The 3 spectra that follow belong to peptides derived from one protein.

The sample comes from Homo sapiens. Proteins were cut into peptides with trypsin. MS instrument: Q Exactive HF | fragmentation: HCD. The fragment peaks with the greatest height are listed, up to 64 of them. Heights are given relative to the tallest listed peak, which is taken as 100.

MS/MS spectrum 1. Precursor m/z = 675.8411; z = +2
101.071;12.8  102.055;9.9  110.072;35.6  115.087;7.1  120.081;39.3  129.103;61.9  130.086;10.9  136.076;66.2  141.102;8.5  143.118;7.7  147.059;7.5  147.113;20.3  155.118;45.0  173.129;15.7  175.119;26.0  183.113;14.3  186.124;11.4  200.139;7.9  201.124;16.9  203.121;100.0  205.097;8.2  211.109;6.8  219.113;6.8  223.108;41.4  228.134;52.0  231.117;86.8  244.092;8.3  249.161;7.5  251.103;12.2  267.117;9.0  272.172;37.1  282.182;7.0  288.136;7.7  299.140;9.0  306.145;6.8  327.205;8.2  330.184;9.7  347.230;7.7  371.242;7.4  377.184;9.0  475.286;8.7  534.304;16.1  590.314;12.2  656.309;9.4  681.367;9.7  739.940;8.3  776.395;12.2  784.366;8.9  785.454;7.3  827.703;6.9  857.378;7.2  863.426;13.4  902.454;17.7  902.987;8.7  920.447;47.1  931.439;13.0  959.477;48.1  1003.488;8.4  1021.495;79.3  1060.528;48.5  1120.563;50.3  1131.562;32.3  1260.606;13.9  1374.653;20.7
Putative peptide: VMVTGSWDQTVK
ID confidence: 99%
Fragment ions: 101.071 [immonium Q], 129.103 [y1-H2O], 130.086 [y1-NH3], 147.113 [y1], 203.121 [a2], 231.117 [b2], 330.184 [b3], 347.230 [y3], 475.286 [y4], 590.314 [y5], 776.395 [y6], 863.426 [y7], 920.447 [y8], 1003.488 [y9-H2O], 1021.495 [y9], 1120.563 [y10]

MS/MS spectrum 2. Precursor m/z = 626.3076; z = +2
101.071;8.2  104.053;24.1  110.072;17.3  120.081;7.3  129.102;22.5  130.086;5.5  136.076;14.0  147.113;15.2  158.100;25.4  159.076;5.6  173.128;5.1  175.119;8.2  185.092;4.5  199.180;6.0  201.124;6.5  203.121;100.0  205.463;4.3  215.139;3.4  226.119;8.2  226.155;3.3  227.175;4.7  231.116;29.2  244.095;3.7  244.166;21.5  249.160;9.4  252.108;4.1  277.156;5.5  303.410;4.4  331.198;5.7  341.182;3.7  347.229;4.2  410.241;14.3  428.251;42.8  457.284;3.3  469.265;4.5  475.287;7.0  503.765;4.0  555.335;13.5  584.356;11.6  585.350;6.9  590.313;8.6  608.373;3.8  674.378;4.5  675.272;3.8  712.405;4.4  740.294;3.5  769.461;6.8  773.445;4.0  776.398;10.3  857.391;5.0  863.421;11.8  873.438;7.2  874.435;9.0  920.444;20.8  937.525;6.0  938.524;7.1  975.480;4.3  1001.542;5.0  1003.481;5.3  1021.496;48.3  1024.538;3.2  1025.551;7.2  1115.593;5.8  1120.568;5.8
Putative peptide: MVTGSWDQTVK
ID confidence: 99%
Fragment ions: 101.071 [immonium Q], 104.053 [immonium M], 129.102 [y1-H2O], 130.086 [y1-NH3], 147.113 [y1], 159.076 [internal-TG], 173.128 [internal-VT-CO], 201.124 [internal-VT], 203.121 [a2], 231.116 [b2], 244.095 [internal-DQ], 347.229 [y3], 457.284 [y4-H2O], 475.287 [y4], 590.313 [y5], 776.398 [y6], 863.421 [y7], 920.444 [y8], 1003.481 [y9-H2O], 1021.496 [y9], 1120.568 [y10]

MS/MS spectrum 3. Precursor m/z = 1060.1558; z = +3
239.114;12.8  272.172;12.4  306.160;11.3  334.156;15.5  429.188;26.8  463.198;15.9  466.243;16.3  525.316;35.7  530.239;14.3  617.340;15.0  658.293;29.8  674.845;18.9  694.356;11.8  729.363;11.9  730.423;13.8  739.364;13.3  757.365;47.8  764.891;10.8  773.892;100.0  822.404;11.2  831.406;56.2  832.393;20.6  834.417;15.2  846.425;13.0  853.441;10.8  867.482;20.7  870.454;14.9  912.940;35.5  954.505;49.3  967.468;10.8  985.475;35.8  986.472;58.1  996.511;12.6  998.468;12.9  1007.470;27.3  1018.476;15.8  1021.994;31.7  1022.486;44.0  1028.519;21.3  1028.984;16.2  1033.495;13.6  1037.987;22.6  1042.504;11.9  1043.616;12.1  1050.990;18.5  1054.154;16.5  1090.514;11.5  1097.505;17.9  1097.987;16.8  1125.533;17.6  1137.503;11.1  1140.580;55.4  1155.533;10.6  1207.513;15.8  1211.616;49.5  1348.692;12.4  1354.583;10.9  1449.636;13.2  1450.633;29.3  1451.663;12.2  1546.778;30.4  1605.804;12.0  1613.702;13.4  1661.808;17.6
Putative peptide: YQHTGAVLDC(+47.98)AFYDPTHAWSGGLDHQLK
ID confidence: 90%
Fragment ions: 239.114 [internal-HT], 429.188 [b3], 525.316 [y4], 530.239 [b4], 658.293 [b6], 674.845 [y12²⁺], 739.364 [b7-H2O], 757.365 [b7], 764.891 [y14-H2O²⁺], 773.892 [y14²⁺], 822.404 [y15-H2O²⁺], 831.406 [y15²⁺], 867.482 [y8], 870.454 [b8], 912.940 [y16²⁺], 954.505 [y9], 967.468 [b9-H2O], 985.475 [b9], 986.472 [y17²⁺], 1021.994 [y18²⁺], 1054.154 [p-H2O³⁺], 1097.505 [y19²⁺], 1140.580 [y10], 1207.513 [b11], 1211.616 [y11], 1348.692 [y12], 1354.583 [b12], 1546.778 [y14], 1661.808 [y15]

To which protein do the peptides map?
Mitotic checkpoint protein BUB3 (BUB3, O43684).

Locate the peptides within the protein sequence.
YQHTGAVLDCAFYDPTHAWSGGLDHQLK (53-80), VMVTGSWDQTVK (110-121), MVTGSWDQTVK (111-121).

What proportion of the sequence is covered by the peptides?
12% (40 of 328 residues).